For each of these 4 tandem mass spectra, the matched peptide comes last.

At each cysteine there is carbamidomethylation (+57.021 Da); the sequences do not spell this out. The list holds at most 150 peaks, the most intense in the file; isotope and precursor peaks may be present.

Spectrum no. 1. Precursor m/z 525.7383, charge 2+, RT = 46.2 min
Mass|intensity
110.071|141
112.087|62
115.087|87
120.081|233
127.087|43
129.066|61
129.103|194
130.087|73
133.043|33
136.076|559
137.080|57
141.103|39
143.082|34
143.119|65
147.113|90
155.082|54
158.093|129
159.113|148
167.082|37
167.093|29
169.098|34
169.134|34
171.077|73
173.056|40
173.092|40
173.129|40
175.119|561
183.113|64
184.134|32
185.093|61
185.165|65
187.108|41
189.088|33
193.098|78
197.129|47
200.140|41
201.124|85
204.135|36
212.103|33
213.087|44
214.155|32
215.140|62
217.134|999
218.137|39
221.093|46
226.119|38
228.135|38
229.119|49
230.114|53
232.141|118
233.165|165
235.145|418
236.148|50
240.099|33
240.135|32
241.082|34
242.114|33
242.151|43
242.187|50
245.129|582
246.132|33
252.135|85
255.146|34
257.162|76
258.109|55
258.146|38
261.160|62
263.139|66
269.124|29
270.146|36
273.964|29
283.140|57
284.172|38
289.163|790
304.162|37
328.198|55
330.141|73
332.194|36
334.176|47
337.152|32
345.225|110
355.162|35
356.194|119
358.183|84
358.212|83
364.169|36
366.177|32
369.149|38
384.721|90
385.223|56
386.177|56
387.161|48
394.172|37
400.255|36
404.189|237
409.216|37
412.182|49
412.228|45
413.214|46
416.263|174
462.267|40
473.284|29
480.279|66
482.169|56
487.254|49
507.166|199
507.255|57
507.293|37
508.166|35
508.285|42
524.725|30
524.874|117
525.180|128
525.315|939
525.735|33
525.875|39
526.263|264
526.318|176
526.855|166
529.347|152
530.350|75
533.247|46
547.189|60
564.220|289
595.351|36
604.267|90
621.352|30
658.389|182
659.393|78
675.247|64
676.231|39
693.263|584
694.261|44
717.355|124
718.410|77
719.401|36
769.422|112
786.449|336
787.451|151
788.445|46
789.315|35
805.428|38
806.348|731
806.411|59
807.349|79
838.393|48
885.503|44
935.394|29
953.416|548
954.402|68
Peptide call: PFIECN(+0.98)GGR
Posterior probability: 0.99
Interpreted peaks: 112.087 [imm. R-NH3] | 120.081 [imm. F] | 133.043 [imm. C(cam)] | 158.093 [y1-NH3] | 173.056 [int. N(+0.98)G] | 175.119 [y1] | 217.134 [a2] | 218.137 [a2 isotope] | 232.141 [y2] | 233.165 [int. FI-CO] | 245.129 [b2] | 246.132 [b2 isotope] | 261.160 [int. FI] | 289.163 [y3] | 358.212 [b3] | 386.177 [y4-H2O] | 387.161 [y4-NH3] | 404.189 [y4] | 487.254 [b4] | 525.735 [p^2+] | 547.189 [y5-NH3] | 564.220 [y5] | 675.247 [y6-H2O] | 676.231 [y6-NH3] | 693.263 [y6] | 694.261 [y6 isotope] | 789.315 [y7-NH3] | 806.348 [y7] | 807.349 [y7 isotope] | 953.416 [y8]

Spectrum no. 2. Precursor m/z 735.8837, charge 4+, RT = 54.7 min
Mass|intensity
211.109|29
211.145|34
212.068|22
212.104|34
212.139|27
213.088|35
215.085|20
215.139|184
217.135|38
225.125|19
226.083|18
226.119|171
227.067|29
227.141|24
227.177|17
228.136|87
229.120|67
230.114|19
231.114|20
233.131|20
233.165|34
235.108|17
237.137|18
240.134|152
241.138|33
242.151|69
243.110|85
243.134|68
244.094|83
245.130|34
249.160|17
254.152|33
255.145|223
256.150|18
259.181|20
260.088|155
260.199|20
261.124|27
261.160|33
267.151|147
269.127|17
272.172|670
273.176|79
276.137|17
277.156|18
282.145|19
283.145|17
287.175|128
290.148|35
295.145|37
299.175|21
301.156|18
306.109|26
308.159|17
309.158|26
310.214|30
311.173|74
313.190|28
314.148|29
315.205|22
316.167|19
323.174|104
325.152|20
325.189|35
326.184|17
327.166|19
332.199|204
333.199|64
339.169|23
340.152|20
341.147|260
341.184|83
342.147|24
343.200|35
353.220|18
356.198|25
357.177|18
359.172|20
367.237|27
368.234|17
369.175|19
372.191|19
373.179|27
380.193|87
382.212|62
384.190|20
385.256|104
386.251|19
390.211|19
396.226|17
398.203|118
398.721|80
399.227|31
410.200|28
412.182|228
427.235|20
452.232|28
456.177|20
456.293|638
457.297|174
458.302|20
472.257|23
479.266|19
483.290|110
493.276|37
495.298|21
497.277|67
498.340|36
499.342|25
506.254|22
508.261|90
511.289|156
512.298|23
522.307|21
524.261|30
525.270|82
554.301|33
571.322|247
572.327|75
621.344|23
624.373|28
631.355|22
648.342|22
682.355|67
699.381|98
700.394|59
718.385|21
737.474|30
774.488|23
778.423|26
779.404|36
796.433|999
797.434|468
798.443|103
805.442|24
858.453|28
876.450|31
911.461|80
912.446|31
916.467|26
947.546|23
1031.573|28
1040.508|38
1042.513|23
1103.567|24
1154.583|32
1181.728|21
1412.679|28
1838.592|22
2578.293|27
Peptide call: AIFFPAATGILAGANISGDLEDPQDAIPR
Posterior probability: 0.90
Interpreted peaks: 211.145 [int. IP] | 212.104 [int. ATG-H2O] | 213.088 [int. DP] | 215.139 [int. LE-CO] | 217.135 [int. FP-CO] | 225.125 [int. LE-H2O] | 226.119 [int. PQ] | 227.177 [int. IL] | 228.136 [int. NI] | 229.120 [int. DL] | 230.114 [int. ATG] | 233.165 [int. IF-CO] | 240.134 [int. PAA] | 241.138 [int. PAA isotope] | 242.151 [int. LAG] | 243.110 [int. GAN] | 243.134 [int. LE] | 244.094 [int. QD] | 245.130 [int. FP] | 255.145 [y2-NH3] | 256.150 [y2-NH3 isotope] | 260.088 [int. SGD] | 261.160 [int. IF] | 267.151 [int. FF-CO] | 272.172 [y2] | 273.176 [y2 isotope] | 277.156 [y5-H2O^2+] | 295.145 [int. FF] | 313.190 [int. LAGA] | 314.148 [int. AGAN] | 316.167 [int. FPA] | 332.199 [b3] | 333.199 [b3 isotope] | 341.147 [int. DPQ] | 341.184 [y6-H2O^2+] | 342.147 [int. DPQ isotope] | 343.200 [int. ATGI] | 368.234 [y3-NH3] | 372.191 [int. NISG] | 385.256 [y3] | 390.211 [y7-NH3^2+] | 398.203 [int. PAATG] | 398.721 [y7^2+] | 412.182 [int. PQDA] | 456.177 [int. DPQD] | 456.293 [y4] | 457.297 [y4 isotope] | 458.302 [y4 2nd isotope] | 479.266 [b4] | 511.289 [int. PAATGI] | 525.270 [int. PQDAI] | 554.301 [y5-NH3] | 571.322 [y5] | 572.327 [y5 isotope] | 682.355 [y6-NH3] | 699.381 [y6] | 700.394 [b7-H2O] | 718.385 [b7] | 778.423 [y7-H2O] | 779.404 [y7-NH3] | 796.433 [y7] | 797.434 [y7 isotope] | 798.443 [y7 2nd isotope] | 858.453 [b9-H2O] | 911.461 [y8] | 1040.508 [y9] | 1103.567 [y22-NH3^2+] | 1412.679 [y13]

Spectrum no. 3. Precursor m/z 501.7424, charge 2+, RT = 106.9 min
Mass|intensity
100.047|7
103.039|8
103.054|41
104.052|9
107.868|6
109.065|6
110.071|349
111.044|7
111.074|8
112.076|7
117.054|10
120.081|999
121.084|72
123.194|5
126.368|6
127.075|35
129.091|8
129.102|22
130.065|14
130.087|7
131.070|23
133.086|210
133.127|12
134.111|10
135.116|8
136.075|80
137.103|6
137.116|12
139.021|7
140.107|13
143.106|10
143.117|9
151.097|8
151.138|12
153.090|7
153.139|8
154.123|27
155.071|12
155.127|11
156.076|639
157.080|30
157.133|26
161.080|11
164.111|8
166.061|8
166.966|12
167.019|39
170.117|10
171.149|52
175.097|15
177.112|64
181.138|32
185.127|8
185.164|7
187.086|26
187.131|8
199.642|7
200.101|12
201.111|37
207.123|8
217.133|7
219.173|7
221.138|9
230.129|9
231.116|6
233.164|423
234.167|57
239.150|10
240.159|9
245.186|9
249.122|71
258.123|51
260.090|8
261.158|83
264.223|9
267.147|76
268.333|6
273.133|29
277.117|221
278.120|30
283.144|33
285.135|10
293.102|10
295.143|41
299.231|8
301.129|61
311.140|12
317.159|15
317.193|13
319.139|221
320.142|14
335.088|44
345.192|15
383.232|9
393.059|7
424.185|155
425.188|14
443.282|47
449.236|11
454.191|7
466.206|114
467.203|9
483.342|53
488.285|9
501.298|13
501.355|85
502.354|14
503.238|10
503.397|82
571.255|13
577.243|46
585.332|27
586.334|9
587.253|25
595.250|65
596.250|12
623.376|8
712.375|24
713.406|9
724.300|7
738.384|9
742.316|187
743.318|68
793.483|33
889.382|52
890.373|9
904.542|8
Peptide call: LFFEFYH
Posterior probability: 0.90
Interpreted peaks: 110.071 [imm. H] | 111.074 [imm. H isotope] | 120.081 [imm. F] | 121.084 [imm. F isotope] | 136.075 [imm. Y] | 156.076 [y1] | 157.080 [y1 isotope] | 233.164 [a2] | 234.167 [a2 isotope] | 249.122 [int. FE-CO] | 261.158 [b2] | 267.147 [int. FF-CO] | 277.117 [int. FE] | 278.120 [int. FE isotope] | 283.144 [int. FY-CO] | 295.143 [int. FF] | 301.129 [y2-H2O] | 311.140 [int. FY] | 319.139 [y2] | 320.142 [y2 isotope] | 424.185 [int. FFE] | 425.188 [int. FFE isotope] | 466.206 [y3] | 571.255 [int. FFEF] | 577.243 [y4-H2O] | 595.250 [y4] | 596.250 [y4 isotope] | 724.300 [y5-H2O] | 742.316 [y5] | 743.318 [y5 isotope] | 889.382 [y6]

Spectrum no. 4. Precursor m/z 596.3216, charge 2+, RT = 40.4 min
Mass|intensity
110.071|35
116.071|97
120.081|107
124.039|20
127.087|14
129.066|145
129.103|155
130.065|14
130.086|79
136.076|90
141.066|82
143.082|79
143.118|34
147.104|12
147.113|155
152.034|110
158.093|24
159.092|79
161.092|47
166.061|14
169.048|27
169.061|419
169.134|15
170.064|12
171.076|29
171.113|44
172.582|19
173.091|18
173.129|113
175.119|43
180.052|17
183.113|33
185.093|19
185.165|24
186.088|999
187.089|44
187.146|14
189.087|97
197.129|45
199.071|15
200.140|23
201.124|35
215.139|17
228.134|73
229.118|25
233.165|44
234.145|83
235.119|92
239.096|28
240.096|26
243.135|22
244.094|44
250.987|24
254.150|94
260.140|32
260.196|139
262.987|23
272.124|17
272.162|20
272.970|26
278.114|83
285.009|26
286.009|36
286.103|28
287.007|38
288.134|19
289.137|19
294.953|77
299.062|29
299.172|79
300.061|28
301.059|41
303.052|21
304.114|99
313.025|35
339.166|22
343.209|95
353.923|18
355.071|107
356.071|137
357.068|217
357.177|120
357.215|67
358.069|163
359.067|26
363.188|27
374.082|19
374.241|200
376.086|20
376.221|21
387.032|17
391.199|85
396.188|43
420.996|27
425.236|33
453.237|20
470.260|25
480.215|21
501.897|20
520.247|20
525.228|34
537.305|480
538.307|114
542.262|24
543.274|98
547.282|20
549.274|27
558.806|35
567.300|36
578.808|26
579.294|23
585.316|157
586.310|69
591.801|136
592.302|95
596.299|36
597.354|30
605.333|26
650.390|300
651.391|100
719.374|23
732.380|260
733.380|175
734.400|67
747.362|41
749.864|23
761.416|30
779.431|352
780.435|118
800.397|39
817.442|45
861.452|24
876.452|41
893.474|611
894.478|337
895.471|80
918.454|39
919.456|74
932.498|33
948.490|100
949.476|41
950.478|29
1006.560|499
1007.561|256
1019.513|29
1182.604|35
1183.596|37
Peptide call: GQLNEIYNLK
Posterior probability: 0.99
Interpreted peaks: 129.103 [y1-H2O] | 130.086 [y1-NH3] | 136.076 [imm. Y] | 147.113 [y1] | 158.093 [a2] | 169.061 [b2-NH3] | 170.064 [b2-NH3 isotope] | 186.088 [b2] | 187.089 [b2 isotope] | 200.140 [int. LN-CO] | 215.139 [int. EI-CO] | 228.134 [int. LN] | 243.135 [int. EI] | 244.094 [int. NE] | 260.196 [y2] | 278.114 [int. YN] | 299.172 [b3] | 339.166 [int. LNE-H2O] | 357.177 [int. LNE] | 357.215 [y3-NH3] | 374.241 [y3] | 391.199 [int. IYN] | 396.188 [b4-NH3] | 470.260 [int. LNEI] | 525.228 [b5-NH3] | 537.305 [y4] | 538.307 [y4 isotope] | 542.262 [b5] | 558.806 [y9-H2O^2+] | 650.390 [y5] | 651.391 [y5 isotope] | 761.416 [y6-H2O] | 779.431 [y6] | 780.435 [y6 isotope] | 800.397 [b7-H2O] | 876.452 [y7-NH3] | 893.474 [y7] | 894.478 [y7 isotope] | 1006.560 [y8] | 1007.561 [y8 isotope]

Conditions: The sample was sourced from Homo sapiens. The method of fragmentation was HCD.